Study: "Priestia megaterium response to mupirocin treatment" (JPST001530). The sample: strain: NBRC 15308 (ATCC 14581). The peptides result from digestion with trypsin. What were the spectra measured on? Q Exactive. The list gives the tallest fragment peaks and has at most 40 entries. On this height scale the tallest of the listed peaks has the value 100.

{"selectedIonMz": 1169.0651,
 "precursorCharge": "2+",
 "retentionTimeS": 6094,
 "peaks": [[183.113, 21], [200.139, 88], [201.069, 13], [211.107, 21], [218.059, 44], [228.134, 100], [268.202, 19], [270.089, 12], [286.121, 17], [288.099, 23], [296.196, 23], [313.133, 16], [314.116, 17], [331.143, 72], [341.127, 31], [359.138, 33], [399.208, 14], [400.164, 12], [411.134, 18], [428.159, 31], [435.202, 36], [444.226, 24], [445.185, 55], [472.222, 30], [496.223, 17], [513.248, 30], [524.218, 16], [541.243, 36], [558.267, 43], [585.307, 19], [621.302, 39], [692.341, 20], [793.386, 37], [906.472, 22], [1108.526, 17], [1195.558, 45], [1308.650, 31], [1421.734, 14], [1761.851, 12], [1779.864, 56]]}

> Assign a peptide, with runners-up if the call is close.
  NLCNIPCSALLSSDITASVNCAK (confidence 99%)

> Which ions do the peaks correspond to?
  200.139 a2
  201.069 internal PC
  211.107 b2-NH3
  218.059 internal CN
  228.134 b2
  270.089 internal PCS-H2O
  288.099 internal PCS
  313.133 b3-H2O
  314.116 b3-NH3
  331.143 b3
  359.138 internal PCSA
  428.159 b4-NH3
  435.202 y4
  444.226 internal LCNI
  445.185 b4
  472.222 internal PCSAL
  541.243 b5-NH3
  558.267 b5
  585.307 internal PCSALL
  621.302 y6
  692.341 y7
  793.386 y8
  906.472 y9
  1108.526 y11
  1195.558 y12
  1308.650 y13
  1421.734 y14
  1761.851 y18-H2O
  1779.864 y18